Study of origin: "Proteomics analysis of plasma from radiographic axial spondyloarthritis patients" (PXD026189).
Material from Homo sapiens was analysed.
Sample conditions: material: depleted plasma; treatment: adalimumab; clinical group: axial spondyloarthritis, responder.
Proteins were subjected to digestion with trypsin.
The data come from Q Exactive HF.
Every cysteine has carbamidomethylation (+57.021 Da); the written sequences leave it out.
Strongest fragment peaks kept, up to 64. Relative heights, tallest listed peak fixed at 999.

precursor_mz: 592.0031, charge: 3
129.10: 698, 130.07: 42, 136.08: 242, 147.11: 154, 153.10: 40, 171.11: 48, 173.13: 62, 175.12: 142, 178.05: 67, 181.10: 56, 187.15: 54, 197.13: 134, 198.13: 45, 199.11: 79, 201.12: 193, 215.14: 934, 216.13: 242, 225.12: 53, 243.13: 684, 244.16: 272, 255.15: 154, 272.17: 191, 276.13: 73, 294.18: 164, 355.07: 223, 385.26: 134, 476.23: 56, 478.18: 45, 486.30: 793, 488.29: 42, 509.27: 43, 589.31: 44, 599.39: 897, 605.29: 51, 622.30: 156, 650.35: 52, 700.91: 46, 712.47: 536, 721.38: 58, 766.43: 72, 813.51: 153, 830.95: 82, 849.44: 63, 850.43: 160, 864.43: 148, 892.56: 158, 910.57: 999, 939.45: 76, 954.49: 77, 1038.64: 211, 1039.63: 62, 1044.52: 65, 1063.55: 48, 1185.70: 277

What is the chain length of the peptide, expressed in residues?
The peptide has 15 residues.

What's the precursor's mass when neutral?
1772.987 Da, from (m/z − 1.00728) × 3.

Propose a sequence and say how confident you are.
LEMSKFQPTLLTLPR (prob. 0.99)

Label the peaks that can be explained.
910.57: y8; 215.14: a2; 599.39: y5; 486.30: y4; 243.13: b2; 712.47: y6; 1185.70: y10; 216.13: internal SK; 1038.64: y9; 272.17: y2; 892.56: y8-H2O; 255.15: y2-NH3; 813.51: y7; 864.43: b7; 175.12: y1; 385.26: y3; 830.95: y14 2+; 199.11: internal PT; 276.13: internal FQ; 766.43: y13 2+; 1044.52: b9-H2O; 181.10: internal PT-H2O; 225.12: b2-H2O; 171.11: internal PT-CO; 700.91: y12 2+; 198.13: internal SK-H2O; 589.31: b5

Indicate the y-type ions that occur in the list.
y1, y2, y3, y4, y5, y6, y7, y8, y9, y10, y12, y13 and y14.